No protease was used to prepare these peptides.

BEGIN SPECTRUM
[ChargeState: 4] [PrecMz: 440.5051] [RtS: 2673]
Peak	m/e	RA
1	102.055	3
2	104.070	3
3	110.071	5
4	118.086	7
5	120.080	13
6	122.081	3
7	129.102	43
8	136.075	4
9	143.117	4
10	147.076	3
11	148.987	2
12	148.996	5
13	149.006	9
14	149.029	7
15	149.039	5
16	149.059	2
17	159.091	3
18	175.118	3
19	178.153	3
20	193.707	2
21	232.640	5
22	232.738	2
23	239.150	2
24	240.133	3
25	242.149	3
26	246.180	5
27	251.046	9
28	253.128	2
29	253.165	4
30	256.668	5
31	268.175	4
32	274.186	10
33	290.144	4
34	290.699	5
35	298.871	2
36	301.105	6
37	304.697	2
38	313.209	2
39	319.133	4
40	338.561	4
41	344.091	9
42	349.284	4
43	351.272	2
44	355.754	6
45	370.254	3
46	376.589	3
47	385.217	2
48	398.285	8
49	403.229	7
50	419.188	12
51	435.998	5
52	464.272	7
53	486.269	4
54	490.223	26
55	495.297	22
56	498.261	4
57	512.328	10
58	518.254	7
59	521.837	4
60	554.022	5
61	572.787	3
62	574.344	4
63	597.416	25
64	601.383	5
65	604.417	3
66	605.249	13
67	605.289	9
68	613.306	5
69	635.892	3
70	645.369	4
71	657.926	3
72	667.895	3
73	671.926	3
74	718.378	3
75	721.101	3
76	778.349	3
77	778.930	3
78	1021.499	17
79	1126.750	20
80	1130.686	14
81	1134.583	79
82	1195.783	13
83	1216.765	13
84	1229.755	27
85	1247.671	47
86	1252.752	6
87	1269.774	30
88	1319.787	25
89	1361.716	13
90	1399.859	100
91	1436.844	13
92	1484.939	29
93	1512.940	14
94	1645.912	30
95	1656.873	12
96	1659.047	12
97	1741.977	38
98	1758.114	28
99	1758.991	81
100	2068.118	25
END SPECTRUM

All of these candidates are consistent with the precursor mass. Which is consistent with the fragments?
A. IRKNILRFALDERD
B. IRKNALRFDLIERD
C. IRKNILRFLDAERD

The answer is IRKNILRFLDAERD, option C.

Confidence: 0.99
Interpreted peaks:
- p, 1758.991
- y9, 1134.583
- y10, 1247.671
- b10, 1269.774
- y13, 1645.912
- y4, 490.223
- b4-17, 495.297
- y8, 1021.499
- y5, 605.249
- F immonium, 120.080
- y11, 1361.716
- y3, 419.188
- b4, 512.328
- b3, 398.285
- b10-17, 1252.752
- p-18(4+), 435.998
- b4(2+), 256.668
- b2-17, 253.165
- y2, 290.144
- E immonium, 102.055
- b5(2+), 313.209
- b5-17(2+), 304.697
- b7(3+), 298.871